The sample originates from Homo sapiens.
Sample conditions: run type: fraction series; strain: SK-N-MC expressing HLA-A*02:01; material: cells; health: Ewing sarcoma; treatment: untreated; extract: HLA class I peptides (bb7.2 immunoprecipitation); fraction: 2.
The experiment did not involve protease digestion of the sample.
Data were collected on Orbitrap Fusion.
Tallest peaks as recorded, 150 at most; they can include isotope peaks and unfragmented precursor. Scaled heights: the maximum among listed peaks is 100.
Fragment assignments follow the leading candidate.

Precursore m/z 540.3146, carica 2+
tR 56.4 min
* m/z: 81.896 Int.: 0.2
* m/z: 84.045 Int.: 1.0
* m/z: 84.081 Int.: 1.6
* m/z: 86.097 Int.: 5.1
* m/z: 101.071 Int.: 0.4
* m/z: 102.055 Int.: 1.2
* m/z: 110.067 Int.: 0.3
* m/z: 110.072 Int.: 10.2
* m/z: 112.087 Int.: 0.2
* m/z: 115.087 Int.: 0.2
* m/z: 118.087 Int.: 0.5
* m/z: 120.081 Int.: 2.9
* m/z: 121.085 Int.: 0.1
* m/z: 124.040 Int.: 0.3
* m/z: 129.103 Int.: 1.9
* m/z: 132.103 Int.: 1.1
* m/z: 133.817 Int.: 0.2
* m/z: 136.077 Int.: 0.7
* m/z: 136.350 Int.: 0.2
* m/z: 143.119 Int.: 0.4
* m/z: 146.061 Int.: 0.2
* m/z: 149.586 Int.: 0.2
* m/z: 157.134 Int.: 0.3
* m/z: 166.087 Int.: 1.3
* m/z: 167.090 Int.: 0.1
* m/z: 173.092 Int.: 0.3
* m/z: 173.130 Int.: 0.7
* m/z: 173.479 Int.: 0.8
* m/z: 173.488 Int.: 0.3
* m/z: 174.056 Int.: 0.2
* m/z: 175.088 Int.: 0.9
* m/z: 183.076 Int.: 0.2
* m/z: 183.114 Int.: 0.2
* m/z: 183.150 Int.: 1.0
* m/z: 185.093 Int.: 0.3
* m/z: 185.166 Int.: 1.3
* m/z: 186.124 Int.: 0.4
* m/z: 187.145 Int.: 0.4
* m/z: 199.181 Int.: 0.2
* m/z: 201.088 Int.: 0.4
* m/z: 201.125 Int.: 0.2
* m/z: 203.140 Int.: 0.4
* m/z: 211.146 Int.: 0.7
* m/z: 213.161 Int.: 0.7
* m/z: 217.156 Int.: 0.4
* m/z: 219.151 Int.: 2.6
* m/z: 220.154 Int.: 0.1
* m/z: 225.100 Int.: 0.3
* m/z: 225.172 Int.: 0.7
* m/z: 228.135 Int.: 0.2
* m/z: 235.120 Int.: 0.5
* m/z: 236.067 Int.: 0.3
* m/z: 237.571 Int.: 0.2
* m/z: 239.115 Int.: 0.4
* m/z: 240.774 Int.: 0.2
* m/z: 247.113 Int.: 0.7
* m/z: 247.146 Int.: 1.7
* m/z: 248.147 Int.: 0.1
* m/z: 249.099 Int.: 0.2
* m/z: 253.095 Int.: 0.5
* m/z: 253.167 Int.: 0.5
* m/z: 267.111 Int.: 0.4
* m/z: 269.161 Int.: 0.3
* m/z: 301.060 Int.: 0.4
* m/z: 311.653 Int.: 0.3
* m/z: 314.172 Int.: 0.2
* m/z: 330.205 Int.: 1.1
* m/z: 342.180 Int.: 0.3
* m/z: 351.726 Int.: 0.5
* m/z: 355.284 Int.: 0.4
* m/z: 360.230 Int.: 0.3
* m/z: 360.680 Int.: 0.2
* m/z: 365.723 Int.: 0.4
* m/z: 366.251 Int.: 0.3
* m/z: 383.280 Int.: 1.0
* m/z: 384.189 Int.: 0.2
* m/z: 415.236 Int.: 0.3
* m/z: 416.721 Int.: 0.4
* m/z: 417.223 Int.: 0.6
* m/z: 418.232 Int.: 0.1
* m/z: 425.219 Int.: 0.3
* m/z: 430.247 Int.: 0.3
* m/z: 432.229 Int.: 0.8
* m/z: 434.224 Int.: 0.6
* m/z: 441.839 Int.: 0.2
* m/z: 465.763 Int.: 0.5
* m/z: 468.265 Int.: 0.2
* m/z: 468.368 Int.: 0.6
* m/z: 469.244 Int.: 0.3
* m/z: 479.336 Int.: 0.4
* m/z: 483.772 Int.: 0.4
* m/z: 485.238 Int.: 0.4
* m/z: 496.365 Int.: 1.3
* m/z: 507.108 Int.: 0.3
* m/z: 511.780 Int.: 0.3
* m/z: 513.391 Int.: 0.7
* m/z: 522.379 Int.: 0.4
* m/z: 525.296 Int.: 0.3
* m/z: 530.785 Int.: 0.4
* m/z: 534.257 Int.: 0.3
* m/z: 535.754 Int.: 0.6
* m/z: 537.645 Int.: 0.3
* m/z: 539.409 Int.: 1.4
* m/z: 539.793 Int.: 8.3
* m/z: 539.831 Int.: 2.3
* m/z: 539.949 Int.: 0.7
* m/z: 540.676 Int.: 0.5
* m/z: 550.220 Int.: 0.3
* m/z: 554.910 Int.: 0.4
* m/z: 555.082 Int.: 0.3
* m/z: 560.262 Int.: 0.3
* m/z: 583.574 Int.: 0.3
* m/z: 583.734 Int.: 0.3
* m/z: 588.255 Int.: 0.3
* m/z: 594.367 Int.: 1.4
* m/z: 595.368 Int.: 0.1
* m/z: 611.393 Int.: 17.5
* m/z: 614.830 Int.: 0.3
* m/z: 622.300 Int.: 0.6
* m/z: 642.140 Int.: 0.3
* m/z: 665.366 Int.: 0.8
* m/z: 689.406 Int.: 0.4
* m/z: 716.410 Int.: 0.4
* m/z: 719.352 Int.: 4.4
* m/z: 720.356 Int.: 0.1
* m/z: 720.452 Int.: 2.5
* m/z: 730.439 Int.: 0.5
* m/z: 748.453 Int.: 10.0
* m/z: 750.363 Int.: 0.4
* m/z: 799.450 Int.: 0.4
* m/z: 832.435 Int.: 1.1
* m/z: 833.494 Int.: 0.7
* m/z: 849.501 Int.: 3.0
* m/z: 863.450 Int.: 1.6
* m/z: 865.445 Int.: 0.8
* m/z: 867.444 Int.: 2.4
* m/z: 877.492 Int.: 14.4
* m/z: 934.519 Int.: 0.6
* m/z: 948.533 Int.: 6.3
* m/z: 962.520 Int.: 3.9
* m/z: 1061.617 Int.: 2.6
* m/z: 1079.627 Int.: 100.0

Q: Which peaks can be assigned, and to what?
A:
- 84.045: E-H2O immonium
- 86.097: L/I immonium
- 102.055: E immonium
- 110.072: H immonium
- 112.087: R-NH3 immonium
- 132.103: y1
- 203.140: y2
- 253.167: b2-NH3
- 314.172: y3-H2O
- 355.284: a3
- 365.723: b6-H2O^2
- 366.251: b3-NH3
- 383.280: b3
- 430.247: b7-H2O^2
- 465.763: b8-H2O^2
- 468.368: a4
- 469.244: y4
- 479.336: b4-NH3
- 496.365: b4
- 594.367: b5-NH3
- 595.368: b5-NH3 isotope
- 611.393: b5
- 720.452: a6
- 730.439: b6-H2O
- 748.453: b6
- 849.501: a7
- 877.492: b7
- 948.533: b8
- 1079.627: prec

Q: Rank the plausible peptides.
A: {"RLLLDHEAL": 0.99}

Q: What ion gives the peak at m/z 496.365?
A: That's b4 at m/z 496.365, in other words the first 4 residues (RLLL), charge 1+.